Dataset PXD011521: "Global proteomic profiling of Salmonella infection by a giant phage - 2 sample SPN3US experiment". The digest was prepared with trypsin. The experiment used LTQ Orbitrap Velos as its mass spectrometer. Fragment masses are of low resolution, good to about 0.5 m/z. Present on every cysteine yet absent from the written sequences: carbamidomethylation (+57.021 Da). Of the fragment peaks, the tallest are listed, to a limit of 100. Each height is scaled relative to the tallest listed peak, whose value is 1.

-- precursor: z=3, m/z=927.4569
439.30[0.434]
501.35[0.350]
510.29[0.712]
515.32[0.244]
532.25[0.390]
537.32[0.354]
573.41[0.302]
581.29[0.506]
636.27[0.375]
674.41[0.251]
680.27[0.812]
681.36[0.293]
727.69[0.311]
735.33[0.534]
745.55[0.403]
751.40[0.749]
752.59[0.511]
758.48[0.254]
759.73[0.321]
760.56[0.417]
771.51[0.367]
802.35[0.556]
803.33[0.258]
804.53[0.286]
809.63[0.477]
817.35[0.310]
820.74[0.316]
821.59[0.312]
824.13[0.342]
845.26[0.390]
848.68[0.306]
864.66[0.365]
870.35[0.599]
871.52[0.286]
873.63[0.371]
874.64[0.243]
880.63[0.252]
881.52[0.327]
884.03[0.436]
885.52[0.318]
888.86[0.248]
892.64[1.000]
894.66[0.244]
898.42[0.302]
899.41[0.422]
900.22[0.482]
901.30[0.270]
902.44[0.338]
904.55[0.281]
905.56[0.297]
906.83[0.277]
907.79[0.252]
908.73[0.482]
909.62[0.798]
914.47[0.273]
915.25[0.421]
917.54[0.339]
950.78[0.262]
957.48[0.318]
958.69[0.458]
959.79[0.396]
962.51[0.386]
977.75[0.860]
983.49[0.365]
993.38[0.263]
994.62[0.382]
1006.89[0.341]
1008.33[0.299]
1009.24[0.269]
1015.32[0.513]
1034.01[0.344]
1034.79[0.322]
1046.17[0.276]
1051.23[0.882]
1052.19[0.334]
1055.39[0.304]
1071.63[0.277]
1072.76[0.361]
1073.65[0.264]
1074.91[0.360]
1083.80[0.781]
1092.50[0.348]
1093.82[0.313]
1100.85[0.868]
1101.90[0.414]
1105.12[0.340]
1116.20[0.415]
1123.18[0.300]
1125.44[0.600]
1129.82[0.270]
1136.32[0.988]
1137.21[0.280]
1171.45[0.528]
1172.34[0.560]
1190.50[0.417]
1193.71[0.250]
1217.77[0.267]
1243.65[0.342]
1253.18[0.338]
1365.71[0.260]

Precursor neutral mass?
2779.349 Da; that is (m/z − 1.00728) times 3.

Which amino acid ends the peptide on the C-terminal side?
K = lysine.

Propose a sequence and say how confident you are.
DCAGQPQIIFIATGSEVELAVAAYEK (99%)

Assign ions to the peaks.
y3 439.30, y4 510.29, b5 532.25, y5 581.29, y13-H2O^2+ 674.41, y6 680.27, y6 iso1 681.36, y7 751.40, b8 870.35, b8 iso1 871.52, b17^2+ 894.66, y17^2+ 899.41, b9 983.49, y9 993.38, b20^2+ 1051.23, y10 1092.50, b21^2+ 1100.85, y21^2+ 1125.44, b22^2+ 1136.32, y23^2+ 1217.77, b11 1243.65, y24^2+ or b24^2+ 1253.18, y13 1365.71